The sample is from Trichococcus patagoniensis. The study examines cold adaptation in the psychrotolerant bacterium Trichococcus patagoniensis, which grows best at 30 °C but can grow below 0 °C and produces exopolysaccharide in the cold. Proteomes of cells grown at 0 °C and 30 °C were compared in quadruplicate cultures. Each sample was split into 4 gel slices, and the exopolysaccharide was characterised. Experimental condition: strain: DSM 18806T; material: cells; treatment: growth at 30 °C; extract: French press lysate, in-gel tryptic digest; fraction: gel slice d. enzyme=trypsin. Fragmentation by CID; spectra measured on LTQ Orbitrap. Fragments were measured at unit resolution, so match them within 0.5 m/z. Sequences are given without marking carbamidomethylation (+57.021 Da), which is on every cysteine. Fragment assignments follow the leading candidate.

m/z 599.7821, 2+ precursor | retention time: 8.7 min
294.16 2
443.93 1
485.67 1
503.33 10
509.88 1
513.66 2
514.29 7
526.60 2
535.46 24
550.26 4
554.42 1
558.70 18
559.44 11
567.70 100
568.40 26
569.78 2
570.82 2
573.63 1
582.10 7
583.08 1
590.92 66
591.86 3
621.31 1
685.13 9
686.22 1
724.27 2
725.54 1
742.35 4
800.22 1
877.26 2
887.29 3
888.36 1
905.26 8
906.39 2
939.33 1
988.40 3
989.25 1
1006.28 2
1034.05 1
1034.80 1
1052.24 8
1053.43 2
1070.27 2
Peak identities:
m/z 514.29: b4
m/z 535.46: y8++
m/z 590.92: precursor-H2O++
m/z 685.13: y5
m/z 686.22: y5 M+1
m/z 724.27: b6-H2O
m/z 742.35: b6
m/z 887.29: b7-H2O
m/z 905.26: b7
m/z 906.39: b7 M+1
m/z 1052.24: b8
m/z 1053.43: b8 M+1
Peptide: ELRDNNYM(ox)K
Confidence: 99%
Mods: oxidation on M8
Formula: C49H79N15O18S
Calculated monoisotopic mass: 1197.5448 Da
Precursor mass error: +4.0 ppm
Intensity explained: 39%
Bonds covered: 5 of 8
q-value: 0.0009
Organism: Trichococcus patagoniensis
Neutral mass: 1197.550 Da
Stretches of unproven order: L2-D4